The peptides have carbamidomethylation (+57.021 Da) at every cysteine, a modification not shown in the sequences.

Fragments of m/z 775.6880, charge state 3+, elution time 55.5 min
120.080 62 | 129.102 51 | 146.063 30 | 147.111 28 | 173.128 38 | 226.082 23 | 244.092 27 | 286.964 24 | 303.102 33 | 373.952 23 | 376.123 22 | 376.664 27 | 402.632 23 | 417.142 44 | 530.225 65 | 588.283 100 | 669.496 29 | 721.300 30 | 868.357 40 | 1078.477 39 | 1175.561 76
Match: [+42.0106]-MENLMTSSTLPPLFADEDGSK
Posterior probability: 90%
Competing matches: n/a
Mods: acetylation on the N-terminus; Calculated mass: 2324.0552 Da; Precursor error: -5.6 ppm; Explained intensity: 73%; Backbone bonds with an ion: 7 of 20; Protein: High mobility group protein 20A (HMG20A, Q9NP66); Taxon: Homo sapiens; Measured neutral mass: 2324.042 Da; Order taken from the database: M1-E2, M5-L10, P11-L13, A15-S20
Peaks accounted for: y1 (147.111); y7 (721.300); y8 (868.357); y11 (1175.561); y11²⁺ (588.283); b2 (303.102); b3 (417.142); b4 (530.225); y1-H2O (129.102); a1 (146.063); EN-H2O internal (226.082); EN internal (244.092); immonium F (120.080)

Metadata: Derived from Homo sapiens. The peptides result from digestion with trypsin. How were the spectra acquired? On Orbitrap Exploris 480, using HCD.